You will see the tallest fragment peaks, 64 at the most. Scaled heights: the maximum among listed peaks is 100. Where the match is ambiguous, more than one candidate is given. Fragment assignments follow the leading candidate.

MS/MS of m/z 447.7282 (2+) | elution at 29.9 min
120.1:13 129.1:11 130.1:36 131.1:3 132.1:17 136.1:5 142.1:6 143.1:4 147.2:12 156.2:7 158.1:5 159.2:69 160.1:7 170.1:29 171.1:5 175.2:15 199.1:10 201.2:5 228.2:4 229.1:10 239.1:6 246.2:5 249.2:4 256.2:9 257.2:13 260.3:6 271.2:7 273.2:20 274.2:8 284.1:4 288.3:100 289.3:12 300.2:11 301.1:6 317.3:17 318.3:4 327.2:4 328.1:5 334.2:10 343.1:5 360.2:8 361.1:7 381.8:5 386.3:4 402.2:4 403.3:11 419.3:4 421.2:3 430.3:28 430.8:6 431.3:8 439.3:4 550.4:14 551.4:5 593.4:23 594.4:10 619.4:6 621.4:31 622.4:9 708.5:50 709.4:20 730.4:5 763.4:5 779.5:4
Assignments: [(120.1, "F immonium"), (158.1, "y1-NH3"), (175.2, "y1"), (246.2, "a2"), (256.2, "b2-H2O"), (257.2, "b2-NH3"), (271.2, "y2-NH3"), (288.3, "y2"), (317.3, "a3"), (327.2, "b3-H2O"), (386.3, "y3-NH3"), (403.3, "y3"), (550.4, "y4"), (551.4, "y4 M+1"), (621.4, "y5"), (622.4, "y5 M+1"), (708.5, "y6"), (709.4, "y6 M+1")]
Sequence: WSAFDIR (99%)
Formula: C42H59N11O11; Monoisotopic mass: 893.4396 Da; Organism: Nitrosopumilus maritimus; Order not shown by the fragments: none

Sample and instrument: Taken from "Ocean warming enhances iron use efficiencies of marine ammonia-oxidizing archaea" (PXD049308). Sampled organism(s): Nitrosopumilus maritimus SCM1. Protease used: trypsin. Measurements were performed with Orbitrap Fusion as the instrument. Fragments were measured at unit resolution, so match them within 0.5 m/z.